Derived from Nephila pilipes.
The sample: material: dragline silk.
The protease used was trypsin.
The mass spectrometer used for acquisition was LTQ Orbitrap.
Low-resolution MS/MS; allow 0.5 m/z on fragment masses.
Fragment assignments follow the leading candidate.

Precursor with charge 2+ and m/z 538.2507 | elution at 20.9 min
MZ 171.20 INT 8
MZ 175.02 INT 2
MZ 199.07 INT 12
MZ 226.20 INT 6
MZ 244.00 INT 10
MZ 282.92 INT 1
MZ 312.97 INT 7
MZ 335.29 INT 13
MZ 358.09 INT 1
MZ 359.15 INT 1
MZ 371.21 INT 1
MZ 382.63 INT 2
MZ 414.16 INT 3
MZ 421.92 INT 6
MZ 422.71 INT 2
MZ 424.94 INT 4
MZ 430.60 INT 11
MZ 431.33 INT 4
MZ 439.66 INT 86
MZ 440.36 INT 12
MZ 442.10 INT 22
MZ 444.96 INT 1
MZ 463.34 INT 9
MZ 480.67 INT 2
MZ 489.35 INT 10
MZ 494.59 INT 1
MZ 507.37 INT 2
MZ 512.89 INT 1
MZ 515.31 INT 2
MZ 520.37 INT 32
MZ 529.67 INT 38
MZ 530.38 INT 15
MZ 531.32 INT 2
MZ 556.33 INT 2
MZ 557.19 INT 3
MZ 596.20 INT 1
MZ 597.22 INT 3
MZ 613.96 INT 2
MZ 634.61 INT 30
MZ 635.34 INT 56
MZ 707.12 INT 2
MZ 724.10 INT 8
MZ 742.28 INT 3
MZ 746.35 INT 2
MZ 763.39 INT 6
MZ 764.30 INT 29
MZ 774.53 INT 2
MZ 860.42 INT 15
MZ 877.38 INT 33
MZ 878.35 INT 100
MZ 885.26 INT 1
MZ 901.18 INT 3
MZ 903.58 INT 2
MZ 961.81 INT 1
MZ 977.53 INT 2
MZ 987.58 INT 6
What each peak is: 171.20 is a2 | 199.07 is b2 | 335.29 is y2 | 439.66 is y7^2+ | 442.10 is b4 | 463.34 is y3 | 520.37 is y4 | 529.67 is prec-H2O^2+ | 634.61 is y5 | 763.39 is y6 | 860.42 is y7-NH3 | 877.38 is y7
Best candidate: VVNENGQC(+57.02)R
Posterior probability: 0.99
Theoretical neutral mass: 1074.4876 Da
Error: -0.7 ppm
Matched intensity: 48%
Bond coverage: 6 of 8